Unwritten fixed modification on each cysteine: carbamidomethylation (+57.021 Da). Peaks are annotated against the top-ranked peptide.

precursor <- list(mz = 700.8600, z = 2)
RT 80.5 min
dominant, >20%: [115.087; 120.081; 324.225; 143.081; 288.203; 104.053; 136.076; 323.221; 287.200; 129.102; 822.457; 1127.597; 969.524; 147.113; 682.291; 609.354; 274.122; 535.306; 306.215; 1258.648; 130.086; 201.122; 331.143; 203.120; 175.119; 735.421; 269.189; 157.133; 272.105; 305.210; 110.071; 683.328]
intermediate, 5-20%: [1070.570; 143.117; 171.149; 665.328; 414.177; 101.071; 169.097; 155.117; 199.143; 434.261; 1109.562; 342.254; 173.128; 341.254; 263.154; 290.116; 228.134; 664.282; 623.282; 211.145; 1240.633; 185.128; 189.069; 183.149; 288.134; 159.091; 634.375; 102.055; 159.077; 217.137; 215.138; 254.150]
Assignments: y1 +K at 147.11; y4 +STV at 434.26; y5 +T at 535.31; y6 +V at 634.38; y7 +T at 735.42; y8 +S at 822.46; y9 +F at 969.52; y10 +T at 1070.57; y11 +G at 1127.60; b1 +(carb)-V at 143.08; b2 +M at 274.12; b3 +G at 331.14; y1-H2O at 129.10; y1-NH3 at 130.09; y12-H2O at 1240.63; b4-H2O at 414.18; a1 at 115.09; int(GT) at 159.08; int(TV-CO) at 173.13; int(MG) at 189.07; int(TV) at 201.12; int(MGT-H2O) at 272.11; int(MGT) at 290.12; imm. M at 104.05; imm. F at 120.08
Sequences that fit:
- (carb)-VMGTFSTVTSTVK, 99%
PTMs: carbamylation on the N-terminus
Calculated monoisotopic mass: 1399.7017 Da
Error: +2.7 ppm
Share of listed intensity explained: 49%
Cleavages seen: 10 of 12
Protein: Signal recognition particle receptor subunit alpha (SRPRA, P08240)
Protein positions: 374-386
Organism: Homo sapiens
Residues the ladder does not order: S10-V12

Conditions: Derived from Homo sapiens. Sample details: material: liver tissue; method: LC-MS/MS, Q Exactive HF. Protease: trypsin. Fragmentation by HCD.